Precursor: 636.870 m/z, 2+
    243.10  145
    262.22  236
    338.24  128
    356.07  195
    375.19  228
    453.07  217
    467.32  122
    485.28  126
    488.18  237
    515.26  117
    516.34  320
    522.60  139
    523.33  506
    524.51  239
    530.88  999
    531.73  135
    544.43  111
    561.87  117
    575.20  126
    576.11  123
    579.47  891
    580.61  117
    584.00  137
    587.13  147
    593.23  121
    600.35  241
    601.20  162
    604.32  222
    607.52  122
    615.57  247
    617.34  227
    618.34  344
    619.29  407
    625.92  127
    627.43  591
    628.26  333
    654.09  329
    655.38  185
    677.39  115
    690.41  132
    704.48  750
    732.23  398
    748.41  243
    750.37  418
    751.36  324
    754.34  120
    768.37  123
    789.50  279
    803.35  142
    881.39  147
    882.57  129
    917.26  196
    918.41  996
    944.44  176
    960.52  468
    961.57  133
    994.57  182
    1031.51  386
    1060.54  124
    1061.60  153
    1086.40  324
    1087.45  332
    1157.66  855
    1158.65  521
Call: ALQPLPQPVAAAP
Posterior probability: 0.90
Modifications: none | Molecular formula: C59H97N15O16 | Matched intensity: 20% | Bond coverage: 5 of 12 | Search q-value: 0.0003 | Organism: Ceratopteris richardii | Precursor neutral mass: 1271.725 Da | Order taken from the database: A1-Q3, P4-L5, P6-Q7, P8-V9
Interpreted peaks: 523.33 [b5], 524.51 [b5 isotope], 748.41 [b7], 750.37 [y8], 944.44 [b9], 960.52 [y10], 961.57 [y10 isotope], 1157.66 [b12], 1158.65 [b12 isotope]

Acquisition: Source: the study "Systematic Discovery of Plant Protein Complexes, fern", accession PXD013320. This one is from Ceratopteris richardii. Experimental condition: run type: fraction series; material: frond extract; extract: native extract, size exclusion chromatography. Enzyme used for proteolysis: trypsin. The experiment used Orbitrap Fusion as its mass spectrometer. Fragments were measured at unit resolution, so match them within 0.5 m/z.